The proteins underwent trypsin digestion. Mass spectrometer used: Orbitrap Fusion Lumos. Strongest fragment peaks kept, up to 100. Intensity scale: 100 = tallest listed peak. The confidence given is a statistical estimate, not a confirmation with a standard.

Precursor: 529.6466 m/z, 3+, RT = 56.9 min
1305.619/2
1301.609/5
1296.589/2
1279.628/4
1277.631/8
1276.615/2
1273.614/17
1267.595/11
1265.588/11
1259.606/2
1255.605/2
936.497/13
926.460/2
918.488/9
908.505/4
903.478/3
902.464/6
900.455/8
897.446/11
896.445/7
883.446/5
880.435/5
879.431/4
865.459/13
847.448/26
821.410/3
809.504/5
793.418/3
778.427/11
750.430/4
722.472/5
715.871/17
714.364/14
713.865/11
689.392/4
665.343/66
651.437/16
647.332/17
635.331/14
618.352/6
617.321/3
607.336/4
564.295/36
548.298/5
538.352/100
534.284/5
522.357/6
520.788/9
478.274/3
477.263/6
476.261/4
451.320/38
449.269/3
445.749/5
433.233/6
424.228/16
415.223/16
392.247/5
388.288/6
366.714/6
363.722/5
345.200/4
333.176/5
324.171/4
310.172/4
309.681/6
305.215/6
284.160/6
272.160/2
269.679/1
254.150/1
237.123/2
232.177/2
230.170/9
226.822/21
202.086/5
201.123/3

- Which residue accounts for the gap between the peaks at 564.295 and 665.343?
  Here the gap is 101.048, a match for threonine (T) with its residue mass of 101.048.

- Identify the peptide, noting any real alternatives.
    [+304.2071]-SGDTLSAISK[+304.2071]	0.99

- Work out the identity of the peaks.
  201.123 internal LS, 254.150 internal LSA-H2O, 269.679 y2++, 272.160 internal LSA, 305.215 intact tag, 392.247 b1, 449.269 b2, 451.320 y1, 538.352 y2, 564.295 b3, 647.332 b4-H2O, 651.437 y3, 665.343 b4, 722.472 y4, 750.430 a5, 778.427 b5, 809.504 y5, 847.448 b6-H2O, 865.459 b6, 908.505 a7, 918.488 b7-H2O, 936.497 b7

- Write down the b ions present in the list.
  b1, b2, b3, b4, b5, b6 and b7.